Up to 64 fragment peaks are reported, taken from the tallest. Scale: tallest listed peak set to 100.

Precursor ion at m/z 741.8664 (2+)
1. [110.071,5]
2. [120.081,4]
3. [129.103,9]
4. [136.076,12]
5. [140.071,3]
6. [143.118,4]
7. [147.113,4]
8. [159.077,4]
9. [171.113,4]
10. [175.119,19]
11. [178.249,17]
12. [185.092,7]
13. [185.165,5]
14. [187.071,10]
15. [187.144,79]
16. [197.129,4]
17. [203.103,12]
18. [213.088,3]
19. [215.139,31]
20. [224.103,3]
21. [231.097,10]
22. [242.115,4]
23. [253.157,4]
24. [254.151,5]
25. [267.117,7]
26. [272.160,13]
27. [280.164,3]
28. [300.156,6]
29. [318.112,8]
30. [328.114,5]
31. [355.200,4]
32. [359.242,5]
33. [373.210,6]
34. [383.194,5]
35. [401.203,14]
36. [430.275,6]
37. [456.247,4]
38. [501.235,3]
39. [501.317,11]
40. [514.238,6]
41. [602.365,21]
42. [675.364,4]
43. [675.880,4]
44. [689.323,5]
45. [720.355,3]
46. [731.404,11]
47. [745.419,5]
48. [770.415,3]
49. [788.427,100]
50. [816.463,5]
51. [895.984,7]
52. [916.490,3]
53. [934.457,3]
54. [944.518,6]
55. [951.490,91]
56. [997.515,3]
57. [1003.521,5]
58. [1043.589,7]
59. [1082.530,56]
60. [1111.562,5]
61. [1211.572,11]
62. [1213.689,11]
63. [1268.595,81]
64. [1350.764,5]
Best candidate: TLGEMYGETAAAIR [99%]
Modified residues: none | Elemental formula: C63H103N17O22S | Error: -0.1 ppm | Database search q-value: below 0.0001 | Residues the ladder does not order: T1-L2, A12-I13
Peak identities: 788.427 (y8), 951.490 (y9), 1268.595 (y12), 187.144 (a2), 1082.530 (y10), 215.139 (b2), 602.365 (y6), 175.119 (y1), 401.203 (b4), 272.160 (b3), 203.103 (int. ET-CO), 136.076 (imm. Y), 1211.572 (y11), 731.404 (y7), 501.317 (y5), 231.097 (int. ET), 187.071 (int. GE), 318.112 (int. GEM), 430.275 (y4), 300.156 (int. LGE), 514.238 (b5-H2O), 373.210 (a4), 359.242 (y3), 383.194 (b4-H2O), 254.151 (b3-H2O), 171.113 (int. LG), 197.129 (b2-H2O), 159.077 (int. GE-CO), 143.118 (int. LG-CO), 934.457 (y9-NH3), 770.415 (y8-H2O), 213.088 (int. ET-H2O)

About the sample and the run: Derived from Moorella thermoacetica ATCC 39073. The sample: strain: ATCC 39073. The digestion used trypsin. Mass spectrometer Orbitrap Fusion Lumos, fragmentation HCD.